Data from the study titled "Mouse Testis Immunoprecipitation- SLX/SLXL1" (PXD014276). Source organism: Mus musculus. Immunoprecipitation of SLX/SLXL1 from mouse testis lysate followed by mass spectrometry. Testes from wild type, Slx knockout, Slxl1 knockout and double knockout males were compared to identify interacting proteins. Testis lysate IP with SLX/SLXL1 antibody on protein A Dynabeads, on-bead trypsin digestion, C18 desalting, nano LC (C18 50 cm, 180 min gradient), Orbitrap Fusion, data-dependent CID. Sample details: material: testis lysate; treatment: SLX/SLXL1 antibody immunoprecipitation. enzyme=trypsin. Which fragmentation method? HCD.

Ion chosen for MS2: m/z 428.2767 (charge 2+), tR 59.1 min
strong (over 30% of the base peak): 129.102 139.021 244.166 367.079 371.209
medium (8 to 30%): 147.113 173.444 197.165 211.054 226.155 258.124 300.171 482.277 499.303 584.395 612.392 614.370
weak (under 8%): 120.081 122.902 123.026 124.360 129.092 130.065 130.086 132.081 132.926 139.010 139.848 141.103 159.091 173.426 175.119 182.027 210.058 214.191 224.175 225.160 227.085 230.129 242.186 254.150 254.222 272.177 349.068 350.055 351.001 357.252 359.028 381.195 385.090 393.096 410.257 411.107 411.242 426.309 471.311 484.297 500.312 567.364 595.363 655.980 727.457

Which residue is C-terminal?
K, that is, lysine.

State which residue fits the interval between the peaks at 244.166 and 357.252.
Gap of 113.086 observed, consistent with residue mass 113.084 for leucine or isoleucine (L/I).

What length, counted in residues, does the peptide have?
7 residues in total.

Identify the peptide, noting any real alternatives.
KLWAIPK
Est. probability: 99%
Other candidates: none

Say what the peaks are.
129.102 y1-H2O+, 130.086 y1-NH3+, 147.113 y1+, 159.091 immonium W, 214.191 a2+, 224.175 b2-H2O+, 225.160 b2-NH3+, 226.155 y2-H2O+, 242.186 b2+, 244.166 y2+, 357.252 y3+, 371.209 int(LWA), 410.257 b3-H2O+, 411.242 b3-NH3+, 471.311 a4+, 482.277 b4-NH3+, 484.297 int(LWAI), 499.303 b4+, 584.395 a5+, 595.363 b5-NH3+, 612.392 b5+, 614.370 y5+, 727.457 y6+

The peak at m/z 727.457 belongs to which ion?
The peak at m/z 727.457 comes from y6+, that is, the last 6 residues (LWAIPK), charge 1+.

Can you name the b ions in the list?
b2, b4 and b5.

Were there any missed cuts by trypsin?
1 in total, after K1.

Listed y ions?
y1, y2, y3, y5 and y6.